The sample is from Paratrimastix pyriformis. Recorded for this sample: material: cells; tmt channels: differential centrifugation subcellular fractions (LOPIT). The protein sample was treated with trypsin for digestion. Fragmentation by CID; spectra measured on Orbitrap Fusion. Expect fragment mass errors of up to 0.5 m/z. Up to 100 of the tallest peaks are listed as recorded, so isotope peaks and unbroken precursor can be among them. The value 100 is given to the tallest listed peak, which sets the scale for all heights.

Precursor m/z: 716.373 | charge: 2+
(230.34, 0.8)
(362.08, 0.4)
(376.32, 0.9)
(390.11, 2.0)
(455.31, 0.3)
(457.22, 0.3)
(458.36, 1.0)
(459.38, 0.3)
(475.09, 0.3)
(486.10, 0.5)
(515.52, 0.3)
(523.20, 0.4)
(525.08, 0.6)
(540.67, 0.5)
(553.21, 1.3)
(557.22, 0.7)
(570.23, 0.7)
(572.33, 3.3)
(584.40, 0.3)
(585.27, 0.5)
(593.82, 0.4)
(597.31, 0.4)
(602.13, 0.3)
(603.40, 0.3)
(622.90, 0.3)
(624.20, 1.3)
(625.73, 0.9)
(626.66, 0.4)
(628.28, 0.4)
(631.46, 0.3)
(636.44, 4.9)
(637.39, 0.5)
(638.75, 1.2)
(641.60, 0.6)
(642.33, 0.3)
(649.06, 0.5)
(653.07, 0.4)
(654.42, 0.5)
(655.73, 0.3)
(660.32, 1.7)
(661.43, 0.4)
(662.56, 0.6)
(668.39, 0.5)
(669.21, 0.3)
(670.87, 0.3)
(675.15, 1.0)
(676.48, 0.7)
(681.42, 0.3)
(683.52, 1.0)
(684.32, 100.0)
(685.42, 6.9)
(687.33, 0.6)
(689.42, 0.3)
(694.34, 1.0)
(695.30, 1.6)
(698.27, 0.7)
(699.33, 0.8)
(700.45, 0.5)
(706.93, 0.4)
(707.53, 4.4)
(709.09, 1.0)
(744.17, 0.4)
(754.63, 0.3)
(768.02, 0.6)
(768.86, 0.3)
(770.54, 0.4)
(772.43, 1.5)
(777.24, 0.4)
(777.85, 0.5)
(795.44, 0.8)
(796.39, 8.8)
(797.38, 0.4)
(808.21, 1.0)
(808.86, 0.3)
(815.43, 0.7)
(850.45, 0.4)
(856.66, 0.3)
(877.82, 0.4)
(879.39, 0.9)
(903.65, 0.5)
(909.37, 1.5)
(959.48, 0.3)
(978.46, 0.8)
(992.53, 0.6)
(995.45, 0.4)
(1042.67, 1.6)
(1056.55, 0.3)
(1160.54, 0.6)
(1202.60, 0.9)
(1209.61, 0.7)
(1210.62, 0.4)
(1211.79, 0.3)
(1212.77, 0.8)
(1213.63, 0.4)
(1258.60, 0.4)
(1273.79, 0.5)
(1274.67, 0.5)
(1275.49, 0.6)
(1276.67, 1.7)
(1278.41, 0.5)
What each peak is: 636.44 (y3 +LM[Oxidation]K[TMT6plex]), 390.11 (b1 +[TMT6plex]-C[Carbamidomethyl]), 796.39 (b5), 707.53 (p-H2O(2+)), 637.39 (y3+i), 797.38 (b5+i)
Candidate peptides:
  [TMT6plex]-C[Carbamidomethyl]YAGDLM[Oxidation]K[TMT6plex], probability 90%
Elemental formula: C56[13C]8H104N12[15N]2O18S2 | Calculated mass: 1430.7304 Da | Share of listed intensity explained: 11% | Backbone bonds with an ion: 2 of 7 | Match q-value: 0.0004 | Taxon: Paratrimastix pyriformis